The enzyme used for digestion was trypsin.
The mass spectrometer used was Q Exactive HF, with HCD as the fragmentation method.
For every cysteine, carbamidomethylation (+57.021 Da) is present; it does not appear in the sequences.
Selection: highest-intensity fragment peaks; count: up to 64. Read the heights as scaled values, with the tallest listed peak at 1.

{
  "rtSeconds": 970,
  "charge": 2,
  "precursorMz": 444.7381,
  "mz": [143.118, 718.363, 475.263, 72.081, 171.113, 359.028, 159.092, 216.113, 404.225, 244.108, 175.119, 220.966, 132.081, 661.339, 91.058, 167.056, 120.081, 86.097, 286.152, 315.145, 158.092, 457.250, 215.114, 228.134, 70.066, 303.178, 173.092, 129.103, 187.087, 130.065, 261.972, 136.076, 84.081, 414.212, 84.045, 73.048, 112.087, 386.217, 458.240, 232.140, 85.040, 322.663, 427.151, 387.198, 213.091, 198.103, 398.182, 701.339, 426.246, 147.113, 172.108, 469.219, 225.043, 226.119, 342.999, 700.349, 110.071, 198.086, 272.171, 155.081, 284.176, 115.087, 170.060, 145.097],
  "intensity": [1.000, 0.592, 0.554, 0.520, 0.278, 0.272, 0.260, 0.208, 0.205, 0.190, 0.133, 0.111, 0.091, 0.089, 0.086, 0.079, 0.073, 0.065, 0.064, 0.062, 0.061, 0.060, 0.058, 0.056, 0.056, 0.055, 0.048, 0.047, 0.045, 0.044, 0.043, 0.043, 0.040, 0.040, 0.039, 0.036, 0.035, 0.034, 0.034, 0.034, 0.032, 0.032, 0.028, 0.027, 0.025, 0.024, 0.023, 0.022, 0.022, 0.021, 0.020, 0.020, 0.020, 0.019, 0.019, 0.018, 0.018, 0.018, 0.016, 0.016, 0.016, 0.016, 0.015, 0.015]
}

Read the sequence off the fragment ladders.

For the precursor at m/z 444.7381 in charge state 2+, the neutral mass is 887.462 Da.

y fragments, read from the C-terminus, starting with one water and one proton (19.018):
y1 175.119: +156.101 = R
y2 232.140: +57.021 = G
y3 303.178: +71.038 = A
y4 404.225: +101.047 = T
y5 475.263: +71.038 = A
y6 661.339: +186.076 = W
y7 718.363: +57.024 = G
Remaining mass between the last y ion and MH+: 170.11 = possibly A + V, or G + L/I (order not shown)

b series, N-terminal residue first, counted from a proton (1.007):
b2 171.113: +170.106 = possibly A + V, or G + L/I (order not shown)
b3 228.134: +57.021 = G
b4 414.212: +186.078 = W

Combined: [170.106]GWATAGR. These steps give only the mass of each gap.

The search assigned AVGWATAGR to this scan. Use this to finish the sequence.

- AV: calculated 170.106, observed 170.106
Calculated mass 887.461 Da; observed 887.462 Da.

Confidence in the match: 0.99
Identified fragments:
imm. V: 72.081
imm. R-NH3: 112.087
a2: 143.118
internal AT-CO: 145.097
internal AT-H2O: 155.081
y1-NH3: 158.092
imm. W: 159.092
b2: 171.113
internal AT: 173.092
y1: 175.119
y2-NH3: 215.114
internal GW-CO: 216.113
b3: 228.134
y2: 232.140
internal GW: 244.108
y3-NH3: 286.152
y3: 303.178
internal GWA: 315.145
y6-NH3++: 322.663
y4-H2O: 386.217
y4-NH3: 387.198
y4: 404.225
b4: 414.212
y5-H2O: 457.250
y5-NH3: 458.240
y5: 475.263
y6: 661.339
y7-H2O: 700.349
y7-NH3: 701.339
y7: 718.363